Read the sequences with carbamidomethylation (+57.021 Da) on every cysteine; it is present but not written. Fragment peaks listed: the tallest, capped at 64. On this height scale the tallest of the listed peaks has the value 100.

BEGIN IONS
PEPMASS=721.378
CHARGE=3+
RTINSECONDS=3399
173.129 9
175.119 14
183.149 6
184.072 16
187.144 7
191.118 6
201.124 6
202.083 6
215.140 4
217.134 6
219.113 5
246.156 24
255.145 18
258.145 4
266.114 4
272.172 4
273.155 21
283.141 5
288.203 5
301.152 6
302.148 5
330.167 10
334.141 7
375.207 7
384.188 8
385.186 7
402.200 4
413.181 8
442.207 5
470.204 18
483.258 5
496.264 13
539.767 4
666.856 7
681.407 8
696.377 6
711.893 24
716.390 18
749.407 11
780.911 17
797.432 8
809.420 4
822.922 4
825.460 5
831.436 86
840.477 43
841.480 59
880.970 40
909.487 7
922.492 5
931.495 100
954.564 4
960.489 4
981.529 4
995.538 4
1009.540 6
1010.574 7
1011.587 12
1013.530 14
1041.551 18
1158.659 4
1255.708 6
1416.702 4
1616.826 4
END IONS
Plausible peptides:
- GSGVTVTEVNQLLDRFAEAR (0.99)
Modified residues: none
Formula: C92H152N28O32
Monoisotopic mass: 2161.1127 Da
Source protein: Signal recognition particle protein (ffh, Q0RDP1)
Organism: Frankia alni
Neutral mass: 2161.112 Da
Assigned peaks:
mz,ion
175.119,y1+
246.156,y2+
749.407,y6+
375.207,y6++
666.856,y11++
716.390,y12++
780.911,y13++
831.436,y14++
880.970,y15++
931.495,y16++
1009.540,y18++
202.083,b3+
301.152,b4+
402.200,b5+
960.489,y8-NH3+
822.922,y14-NH3++
922.492,y16-H2O++
184.072,b3-H2O+
283.141,b4-H2O+
384.188,b5-H2O+
483.258,b6-H2O+
273.155,a4+
173.129,internal VT-CO
191.118,internal FA-CO
201.124,internal VT
219.113,internal FA
258.145,internal GVT
330.167,internal VTE

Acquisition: The sample is from Frankia alni ACN14a. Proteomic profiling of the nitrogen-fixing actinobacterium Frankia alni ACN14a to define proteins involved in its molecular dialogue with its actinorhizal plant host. Protease for the digest: trypsin. The spectra were recorded on Q Exactive.